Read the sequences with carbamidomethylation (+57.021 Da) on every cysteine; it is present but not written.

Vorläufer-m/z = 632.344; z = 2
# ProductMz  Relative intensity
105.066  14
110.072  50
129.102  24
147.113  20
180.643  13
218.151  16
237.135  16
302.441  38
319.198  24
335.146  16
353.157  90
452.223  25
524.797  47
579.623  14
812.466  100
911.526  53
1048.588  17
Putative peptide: SQHVGHSVLTAK
Estimated confidence: very strong, 99%
Modifications: none | Formula: C54H90N18O17 | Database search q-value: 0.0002 | Protein match: Apolipoprotein B-100 (APOB, P04114) | Peptide ends: one end was not made by the enzyme
Assigned peaks: y(8) = 812.466 | b(3) = 353.157 | y(9) = 911.526 | imm H = 110.072 | y(10)²⁺ = 524.797 | b(4) = 452.223 | y(3) = 319.198 | y(1)-H2O = 129.102 | y(1) = 147.113 | y(10) = 1048.588 | b(3)-H2O = 335.146 | int. HV = 237.135 | y(2) = 218.151

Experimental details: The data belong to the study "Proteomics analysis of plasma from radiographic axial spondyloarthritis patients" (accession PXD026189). Sample from Homo sapiens. Sample details: material: depleted plasma; treatment: adalimumab; clinical group: axial spondyloarthritis, non-responder. Digestion of the proteins employed trypsin. The instrument was Q Exactive HF.